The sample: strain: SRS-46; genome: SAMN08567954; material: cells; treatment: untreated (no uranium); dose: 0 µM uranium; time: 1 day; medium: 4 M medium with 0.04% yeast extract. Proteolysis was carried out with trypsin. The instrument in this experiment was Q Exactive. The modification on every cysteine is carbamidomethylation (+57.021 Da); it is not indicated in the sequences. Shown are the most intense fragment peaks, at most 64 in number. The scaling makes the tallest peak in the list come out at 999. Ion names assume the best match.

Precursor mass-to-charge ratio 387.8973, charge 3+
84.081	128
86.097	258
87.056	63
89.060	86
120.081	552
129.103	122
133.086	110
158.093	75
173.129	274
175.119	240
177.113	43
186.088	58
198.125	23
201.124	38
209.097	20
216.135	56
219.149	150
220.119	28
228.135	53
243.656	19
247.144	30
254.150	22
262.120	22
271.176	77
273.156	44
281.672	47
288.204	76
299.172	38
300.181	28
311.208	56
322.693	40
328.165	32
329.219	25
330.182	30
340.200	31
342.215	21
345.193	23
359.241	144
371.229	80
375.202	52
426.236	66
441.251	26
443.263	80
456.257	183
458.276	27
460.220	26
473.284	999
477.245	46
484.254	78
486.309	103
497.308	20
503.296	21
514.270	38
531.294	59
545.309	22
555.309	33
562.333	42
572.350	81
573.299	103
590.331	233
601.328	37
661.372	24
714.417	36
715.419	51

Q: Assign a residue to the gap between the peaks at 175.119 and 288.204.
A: The residue mass of leucine or isoleucine (L/I) is 113.084, which matches the gap of 113.085.

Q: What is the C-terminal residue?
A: Residue: arginine (R).

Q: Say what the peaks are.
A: y1 +R at 175.119, y2 +L at 288.204, y3 +A at 359.241, y4 +N at 473.284, y5 +V at 572.350, b2 +SK at 216.135, b3 +I at 329.219, b4 +N at 443.263, b5 +F at 590.331, y1-NH3 at 158.093, y2-NH3 at 271.176, y3-NH3 at 342.215, y4-NH3 at 456.257, b2-H2O at 198.125, b3-H2O at 311.208, b4-NH3 at 426.236, b5-NH3 at 573.299, a5 at 562.333, int(NA) at 186.088, int(FV-CO) at 219.149, int(IN) at 228.135, int(FV) at 247.144, int(NF) at 262.120, int(NAL) at 299.172, int(INF) at 375.202, int(KINF) at 503.296, imm(K-NH3) at 84.081, imm(L/I) at 86.097, imm(N) at 87.056, imm(F) at 120.081

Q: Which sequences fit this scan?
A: SKINFVNALR
Probability correct: 98%
Next best: nothing close

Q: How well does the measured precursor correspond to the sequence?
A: Calculation gives m/z 387.8961, hence an error of +3.0 ppm.

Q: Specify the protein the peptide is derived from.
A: Orotate phosphoribosyltransferase (pyrE, A0A1B4PNA1, Burkholderia cepacia), residues 138 to 147.

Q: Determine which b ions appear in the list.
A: b2, b3, b4 and b5.